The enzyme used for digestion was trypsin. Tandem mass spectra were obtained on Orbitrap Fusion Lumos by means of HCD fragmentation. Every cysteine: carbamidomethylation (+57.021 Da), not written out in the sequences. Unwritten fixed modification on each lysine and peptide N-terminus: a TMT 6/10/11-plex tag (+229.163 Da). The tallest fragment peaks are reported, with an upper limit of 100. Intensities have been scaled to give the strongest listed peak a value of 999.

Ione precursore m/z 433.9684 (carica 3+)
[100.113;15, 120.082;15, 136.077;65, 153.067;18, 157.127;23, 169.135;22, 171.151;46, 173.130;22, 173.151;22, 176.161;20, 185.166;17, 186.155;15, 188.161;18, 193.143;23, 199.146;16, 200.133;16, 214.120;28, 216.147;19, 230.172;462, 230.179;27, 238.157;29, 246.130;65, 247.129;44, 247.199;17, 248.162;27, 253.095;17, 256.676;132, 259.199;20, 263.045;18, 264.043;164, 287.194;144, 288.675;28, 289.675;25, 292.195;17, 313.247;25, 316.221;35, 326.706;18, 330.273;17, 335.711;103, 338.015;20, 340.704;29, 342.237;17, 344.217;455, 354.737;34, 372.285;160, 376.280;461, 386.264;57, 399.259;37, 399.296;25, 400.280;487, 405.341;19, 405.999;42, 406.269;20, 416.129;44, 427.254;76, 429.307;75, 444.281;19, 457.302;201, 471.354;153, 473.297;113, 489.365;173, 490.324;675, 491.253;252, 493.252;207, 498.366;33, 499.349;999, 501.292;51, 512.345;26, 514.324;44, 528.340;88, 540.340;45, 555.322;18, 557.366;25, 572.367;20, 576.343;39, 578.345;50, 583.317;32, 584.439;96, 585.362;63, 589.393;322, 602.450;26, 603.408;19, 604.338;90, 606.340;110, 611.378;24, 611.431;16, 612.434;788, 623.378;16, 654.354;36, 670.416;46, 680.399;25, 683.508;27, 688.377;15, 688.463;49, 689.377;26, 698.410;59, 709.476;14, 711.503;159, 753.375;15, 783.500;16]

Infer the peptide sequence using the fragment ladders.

The precursor sits at m/z 433.9684 with charge 3+, so the neutral mass is 1298.883 Da.

y ions in order from the C-terminus, measured from water plus a proton (19.018):
y1 376.280: +357.262 = K(+229.16)
y2 490.324: +114.044 = N
y3 589.393: +99.069 = V
y4 688.463: +99.070 = V
Gap between the last y ion and the whole peptide (MH+): 611.43 = a gap (residues unknown)

b series read N-terminus first; origin at a proton (1.007):
b1 287.194: +286.187 = G with the terminal +229.16
b2 400.280: +113.086 = L/I
b3 499.349: +99.069 = V
b4 612.434: +113.085 = L/I
b5 711.503: +99.069 = V
Mass difference, last b ion to MH+ minus H2O: 570.38 = a gap (residues unknown)

The matching sequence is GIVLVVNK, which has a calculated mass of 1298.869 Da. The mass differences alone cannot distinguish L from I.

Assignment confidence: 99%
Peak identities: 376.280 y1, 490.324 y2, 589.393 y3, 688.463 y4, 287.194 b1, 400.280 b2, 499.349 b3, 612.434 b4, 711.503 b5, 473.297 y2-NH3, 572.367 y3-NH3, 259.199 a1, 372.285 a2, 471.354 a3, 584.439 a4, 683.508 a5, 171.151 int VV-CO, 199.146 int VV, 214.120 int VN, 230.172 whole tag